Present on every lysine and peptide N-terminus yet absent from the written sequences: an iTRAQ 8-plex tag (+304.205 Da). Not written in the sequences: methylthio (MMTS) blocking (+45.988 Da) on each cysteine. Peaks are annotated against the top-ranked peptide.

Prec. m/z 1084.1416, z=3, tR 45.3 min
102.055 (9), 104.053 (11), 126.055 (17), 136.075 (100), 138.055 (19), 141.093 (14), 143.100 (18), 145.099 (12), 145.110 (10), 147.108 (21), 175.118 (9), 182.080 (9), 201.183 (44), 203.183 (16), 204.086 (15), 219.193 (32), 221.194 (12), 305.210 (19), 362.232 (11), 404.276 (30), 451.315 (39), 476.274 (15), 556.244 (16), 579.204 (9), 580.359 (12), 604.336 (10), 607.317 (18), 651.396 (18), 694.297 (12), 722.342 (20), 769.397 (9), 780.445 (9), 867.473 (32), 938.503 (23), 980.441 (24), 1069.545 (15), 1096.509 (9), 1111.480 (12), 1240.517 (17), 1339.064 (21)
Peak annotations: 451.315: y1 +K | 580.359: y2 +E | 651.396: y3 +A | 780.445: y4 +E | 867.473: y5 +S | 938.503: y6 +A | 1069.545: y7 +M | 362.232: b1 +G | 476.274: b2 +N | 607.317: b3 +M | 722.342: b4 +N(+0.98) | 980.441: b7 +SGN | 1111.480: b8 +M | 1240.517: b9 +E | 102.055: immonium E | 104.053: immonium M | 136.075: immonium Y | 305.210: tag ion
Leading candidate: GNMN(+0.98)SGNMECTLDYDNAMASEAEK (fairly confident)
Formula: C116[13C]14H208N34[15N]2O50S5; Precursor error: +5.4 ppm; Backbone bonds with an ion: 14 of 23; Observed mass: 3249.403 Da; Order not shown by the fragments: S5-N7, C10-A17

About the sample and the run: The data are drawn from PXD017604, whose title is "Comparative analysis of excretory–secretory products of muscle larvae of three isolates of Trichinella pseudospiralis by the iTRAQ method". Organism of origin: Trichinella pseudospiralis. Experimental condition: material: excretory-secretory products of muscle larvae; time: muscle larva stage; isolates mixed: USA, Australia, Russia (2 channels each). Proteins were digested with trypsin. The mass spectrometer used for acquisition was Q Exactive.